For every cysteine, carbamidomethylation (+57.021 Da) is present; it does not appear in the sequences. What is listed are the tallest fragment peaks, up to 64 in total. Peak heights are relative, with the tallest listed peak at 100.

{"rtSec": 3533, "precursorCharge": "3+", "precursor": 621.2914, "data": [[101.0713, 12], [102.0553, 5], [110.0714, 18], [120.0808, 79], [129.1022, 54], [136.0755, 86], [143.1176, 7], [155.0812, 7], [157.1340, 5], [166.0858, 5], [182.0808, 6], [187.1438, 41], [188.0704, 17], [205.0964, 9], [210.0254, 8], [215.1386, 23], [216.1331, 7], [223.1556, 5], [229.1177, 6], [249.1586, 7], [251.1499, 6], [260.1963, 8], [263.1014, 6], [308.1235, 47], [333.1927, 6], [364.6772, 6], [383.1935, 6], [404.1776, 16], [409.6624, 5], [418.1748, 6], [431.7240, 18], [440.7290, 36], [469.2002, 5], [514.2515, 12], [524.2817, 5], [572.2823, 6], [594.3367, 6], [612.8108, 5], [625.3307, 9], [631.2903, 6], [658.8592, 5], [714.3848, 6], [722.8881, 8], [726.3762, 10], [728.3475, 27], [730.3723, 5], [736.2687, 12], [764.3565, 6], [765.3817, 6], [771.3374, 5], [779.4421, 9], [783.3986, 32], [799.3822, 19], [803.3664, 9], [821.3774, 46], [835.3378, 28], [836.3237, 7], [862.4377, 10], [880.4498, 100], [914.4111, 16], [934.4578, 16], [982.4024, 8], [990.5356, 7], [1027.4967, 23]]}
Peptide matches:
* GM(ox)CKENVFPGTTTRTF [99%]
Calculated monoisotopic mass: 1860.8499 Da
Precursor mass error: +1.3 ppm
Cleavages seen: 8 of 15
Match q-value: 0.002
Measured neutral mass: 1860.852 Da
Ions assigned:
102.06  E immonium
120.08  F immonium
166.09  y1
383.19  y7-H2O++
409.66  b7-NH3++
418.17  b7++
431.72  y8-H2O++
440.73  y8++
524.28  y4
625.33  y5
726.38  y6
736.27  b6
765.38  y7-H2O
783.40  y7
835.34  b7
862.44  y8-H2O
880.45  y8
982.40  b8

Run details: The specimen is from Homo sapiens. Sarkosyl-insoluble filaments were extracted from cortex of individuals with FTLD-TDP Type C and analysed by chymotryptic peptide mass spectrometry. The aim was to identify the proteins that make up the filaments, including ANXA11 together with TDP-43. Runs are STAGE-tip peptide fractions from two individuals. Sample conditions: material: prefrontal cortex, sarkosyl-insoluble filament extract; clinical group: FTLD-TDP type C; extract: sarkosyl-insoluble, chymotrypsin digest; fraction: 3. Enzyme: chymotrypsin. Fragmentation by HCD; spectra measured on Q Exactive Plus.